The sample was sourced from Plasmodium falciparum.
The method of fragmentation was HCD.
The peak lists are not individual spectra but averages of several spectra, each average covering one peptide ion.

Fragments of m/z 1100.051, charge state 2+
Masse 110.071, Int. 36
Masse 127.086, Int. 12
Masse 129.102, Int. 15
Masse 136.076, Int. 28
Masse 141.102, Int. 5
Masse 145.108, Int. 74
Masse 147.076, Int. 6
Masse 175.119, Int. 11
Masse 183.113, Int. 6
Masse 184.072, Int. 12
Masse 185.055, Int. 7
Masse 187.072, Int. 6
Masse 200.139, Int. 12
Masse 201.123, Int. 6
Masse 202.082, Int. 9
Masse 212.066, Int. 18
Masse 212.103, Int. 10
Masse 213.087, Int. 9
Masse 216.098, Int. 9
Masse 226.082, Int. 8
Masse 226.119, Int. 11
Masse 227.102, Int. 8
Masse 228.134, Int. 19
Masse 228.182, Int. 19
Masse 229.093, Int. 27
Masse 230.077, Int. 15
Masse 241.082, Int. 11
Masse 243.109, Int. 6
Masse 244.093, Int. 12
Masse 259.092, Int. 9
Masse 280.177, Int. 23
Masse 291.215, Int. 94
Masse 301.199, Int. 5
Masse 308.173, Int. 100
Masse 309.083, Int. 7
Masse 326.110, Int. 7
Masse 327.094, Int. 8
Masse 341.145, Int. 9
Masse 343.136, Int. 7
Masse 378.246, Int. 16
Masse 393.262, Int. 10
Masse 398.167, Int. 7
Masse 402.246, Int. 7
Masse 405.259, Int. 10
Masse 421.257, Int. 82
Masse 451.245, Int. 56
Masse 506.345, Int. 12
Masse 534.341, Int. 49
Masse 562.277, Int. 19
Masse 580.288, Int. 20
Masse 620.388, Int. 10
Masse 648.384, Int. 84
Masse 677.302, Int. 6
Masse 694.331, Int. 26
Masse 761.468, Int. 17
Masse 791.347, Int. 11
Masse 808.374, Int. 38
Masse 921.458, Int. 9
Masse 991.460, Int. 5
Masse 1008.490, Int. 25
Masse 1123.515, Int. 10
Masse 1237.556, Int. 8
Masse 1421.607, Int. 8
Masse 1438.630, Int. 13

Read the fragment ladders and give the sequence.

The precursor at m/z 1100.051, charge 2+, has a neutral mass of 2198.087 Da.

y series, read from the C-terminus, beginning at water plus a proton (19.018):
y1 291.215: +272.197 = K(+144.10)
y? 451.245: +160.030 = a gap that fits C + G (order open)
y? 580.288: +129.043 = E
y? 694.331: +114.043 = N
y? 808.374: +114.043 = N
y? 921.458: +113.084 = L/I
y? 1008.490: +87.032 = S
y? 1123.515: +115.025 = D
y? 1237.556: +114.041 = N
y? 1438.630: +201.074 = a gap that fits N + S (order open)
Between the last y ion and the whole peptide (MH+): 760.46 = an unresolved gap

The b ladder begins at 1.007 (a proton) and is read from the N-terminus:
b1 308.173: +307.166 = Y with the terminal +144.10
b2 421.257: +113.084 = L/I
b3 534.341: +113.084 = L/I
b4 648.384: +114.043 = N
b5 761.468: +113.084 = L/I

Putting the steps together: (itraq4)-YLLNL[201.074]NDSLNNE[160.030]K(itraq4). This is not a full sequence. L = Leu or Ile.

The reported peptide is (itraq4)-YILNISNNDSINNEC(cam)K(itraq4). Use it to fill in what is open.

The gap of 201.074 is SN, calculated 201.075.
The gap of 160.030 is C(cam), calculated 160.031.
Its calculated mass is 2198.088 Da, and the precursor gives 2198.087.

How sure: confident, 99%
Interpreted peaks:
y1+	291.215
y2+	451.245
y3+	580.288
y4+	694.331
y5+	808.374
y6+	921.458
y7+	1008.490
y8+	1123.515
y9+	1237.556
y11+	1438.630
b1+	308.173
b2+	421.257
b3+	534.341
b4+	648.384
b5+	761.468
y3-H2O+	562.277
y4-NH3+	677.302
y5-NH3+	791.347
y7-NH3+	991.460
y11-NH3+	1421.607
a1+	280.177
a2+	393.262
a3+	506.345
a4+	620.388
internal-IS-H2O	183.113
internal-SN-H2O	184.072
internal-LN-CO	200.139
internal-IS	201.123
internal-SN	202.082
internal-NE-CO	216.098
internal-NE-H2O	226.082
internal-LN	228.134
internal-NN	229.093
internal-ND	230.077
internal-NE	244.093
Imm-Y	136.076
whole tag	145.108